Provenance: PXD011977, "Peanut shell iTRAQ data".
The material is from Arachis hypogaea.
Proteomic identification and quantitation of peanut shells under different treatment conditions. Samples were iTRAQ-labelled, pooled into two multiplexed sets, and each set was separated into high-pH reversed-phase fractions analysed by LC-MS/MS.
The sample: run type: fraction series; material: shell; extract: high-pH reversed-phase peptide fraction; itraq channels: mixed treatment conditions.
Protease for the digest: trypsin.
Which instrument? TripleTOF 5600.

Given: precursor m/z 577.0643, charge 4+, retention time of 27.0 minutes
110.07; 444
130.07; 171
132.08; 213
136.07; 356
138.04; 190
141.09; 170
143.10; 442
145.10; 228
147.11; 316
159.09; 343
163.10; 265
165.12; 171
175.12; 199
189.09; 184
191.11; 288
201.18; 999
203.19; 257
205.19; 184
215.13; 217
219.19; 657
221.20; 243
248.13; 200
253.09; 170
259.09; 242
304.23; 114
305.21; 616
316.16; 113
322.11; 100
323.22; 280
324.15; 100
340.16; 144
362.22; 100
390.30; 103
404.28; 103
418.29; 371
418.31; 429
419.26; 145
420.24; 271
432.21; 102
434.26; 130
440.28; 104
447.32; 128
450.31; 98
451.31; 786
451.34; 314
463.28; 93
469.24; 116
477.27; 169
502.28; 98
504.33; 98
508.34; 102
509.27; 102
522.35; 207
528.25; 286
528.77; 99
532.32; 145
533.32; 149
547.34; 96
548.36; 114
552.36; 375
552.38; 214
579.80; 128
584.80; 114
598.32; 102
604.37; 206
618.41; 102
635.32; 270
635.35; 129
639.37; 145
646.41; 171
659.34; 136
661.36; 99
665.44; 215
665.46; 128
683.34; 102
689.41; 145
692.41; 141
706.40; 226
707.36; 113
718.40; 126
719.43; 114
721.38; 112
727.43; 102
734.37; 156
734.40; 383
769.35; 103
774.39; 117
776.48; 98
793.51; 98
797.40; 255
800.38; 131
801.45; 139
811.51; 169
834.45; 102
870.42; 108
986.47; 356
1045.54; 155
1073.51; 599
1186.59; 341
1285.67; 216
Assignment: [+304.2054]-DGTGVHDSIVNQLLTK[+304.2054]
Posterior probability: 98%
Modified residues: an iTRAQ 8-plex tag on the N-terminus and an iTRAQ 8-plex tag on K16 | Precursor error: -26.8 ppm | Intensity explained: 27% | Bonds covered: 11 of 15 | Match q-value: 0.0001 | Measured neutral mass: 2304.228 Da
Peak identities: {"immonium H": 110.07, "cleaved tag": 305.21, "b1": 420.24, "y1": 451.31, "b2": 477.27, "b8-H2O++": 528.25, "y2": 552.36, "b9-H2O++": 584.80, "b4": 635.32, "y3": 665.46, "a5": 706.40, "b5": 734.40, "b7": 986.47, "b8": 1073.51, "b9": 1186.59, "b10": 1285.67}